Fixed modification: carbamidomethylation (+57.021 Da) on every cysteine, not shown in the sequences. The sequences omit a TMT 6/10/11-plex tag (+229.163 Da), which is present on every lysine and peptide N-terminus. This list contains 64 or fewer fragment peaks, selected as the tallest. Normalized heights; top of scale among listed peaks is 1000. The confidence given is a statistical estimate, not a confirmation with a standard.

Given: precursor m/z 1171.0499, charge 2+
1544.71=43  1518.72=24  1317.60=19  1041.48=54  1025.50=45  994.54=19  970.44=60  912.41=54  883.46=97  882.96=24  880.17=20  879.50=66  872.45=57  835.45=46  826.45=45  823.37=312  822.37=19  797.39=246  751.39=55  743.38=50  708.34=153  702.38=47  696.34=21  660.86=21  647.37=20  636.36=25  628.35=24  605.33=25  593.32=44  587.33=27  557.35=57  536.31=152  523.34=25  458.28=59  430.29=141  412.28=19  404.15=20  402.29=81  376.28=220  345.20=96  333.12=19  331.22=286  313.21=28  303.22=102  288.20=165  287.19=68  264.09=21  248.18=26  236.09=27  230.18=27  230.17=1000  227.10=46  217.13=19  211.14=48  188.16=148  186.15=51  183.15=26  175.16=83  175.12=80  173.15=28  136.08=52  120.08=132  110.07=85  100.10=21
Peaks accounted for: 376.28 = y1+ +K | 536.31 = y2+ +C | 696.34 = y3+ +C | 797.39 = y4+ +T | 912.41 = y5+ +D | 1025.50 = y6+ +L | 1518.72 = y10+ | 331.22 = b1+ +T | 430.29 = b2+ +V | 593.32 = b3+ +M[Dioxidation] | 708.34 = b4+ +D | 823.37 = b5+ +D | 970.44 = b6+ +F | 1041.48 = b7+ +A | 1544.71 = b11+ | 412.28 = b2-H2O+ | 303.22 = a1+ | 402.29 = a2+ | 120.08 = F immonium | 230.17 = cleaved tag
Proposed sequence: TVM[Dioxidation]DDFAQFLDTCCK (good, 90%)
Elemental formula: C94[13C]8H159N21[15N]2O33S3 | Calculated mass: 2340.0842 Da | Mass error: +0.5 ppm | Intensity explained: 61% | Cleavages seen: 13 of 14 | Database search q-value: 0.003 | Protein: Albumin (Alb, P07724) | Protein positions: 570-584 | Taxon: Mus musculus | Neutral mass: 2340.085 Da

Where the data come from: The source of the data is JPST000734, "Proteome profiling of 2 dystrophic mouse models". The sample was sourced from Mus musculus. Conditions of this sample: strain: C57BL/6 background; material: tibialis anterior muscle; health: mixed: healthy and Duchenne muscular dystrophy models; time: 80 weeks of age; multiplexed genotypes: wild type, mdx, mdx52 (3 mice each); fraction: IEF fraction 12. The digest was prepared with trypsin. Mass spectrometer Q Exactive, fragmentation HCD.